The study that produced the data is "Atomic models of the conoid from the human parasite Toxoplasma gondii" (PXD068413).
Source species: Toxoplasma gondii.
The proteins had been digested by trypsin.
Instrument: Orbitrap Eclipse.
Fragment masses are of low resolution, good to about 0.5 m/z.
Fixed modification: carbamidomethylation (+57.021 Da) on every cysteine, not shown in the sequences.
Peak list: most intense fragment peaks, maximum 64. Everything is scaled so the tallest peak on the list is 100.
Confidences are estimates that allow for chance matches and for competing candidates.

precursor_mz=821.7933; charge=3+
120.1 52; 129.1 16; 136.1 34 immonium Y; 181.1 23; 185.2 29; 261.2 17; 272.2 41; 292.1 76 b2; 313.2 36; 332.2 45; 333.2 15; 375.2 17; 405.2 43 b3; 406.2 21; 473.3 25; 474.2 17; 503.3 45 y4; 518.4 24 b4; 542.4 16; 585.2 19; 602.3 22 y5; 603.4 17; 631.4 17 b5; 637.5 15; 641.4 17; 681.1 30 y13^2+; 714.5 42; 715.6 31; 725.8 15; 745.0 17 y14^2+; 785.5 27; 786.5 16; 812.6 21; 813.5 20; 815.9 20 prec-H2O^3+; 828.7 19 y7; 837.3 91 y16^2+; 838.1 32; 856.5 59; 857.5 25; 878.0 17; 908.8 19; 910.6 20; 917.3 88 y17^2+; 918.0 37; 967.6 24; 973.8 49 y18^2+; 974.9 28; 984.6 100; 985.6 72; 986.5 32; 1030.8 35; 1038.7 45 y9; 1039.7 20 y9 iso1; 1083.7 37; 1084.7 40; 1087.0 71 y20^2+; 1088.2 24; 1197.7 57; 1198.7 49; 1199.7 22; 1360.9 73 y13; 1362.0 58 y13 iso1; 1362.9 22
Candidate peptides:
1. YQLLLCPSKPGPAPILLVPCAR	99%
Protein: Transmembrane protein (TGME49_281640, S8GEV9); Observed mass: 2462.358 Da; Residues the ladder does not order: Y1-Q2, P7-S8, P10-A13, P14-I15, P19-R22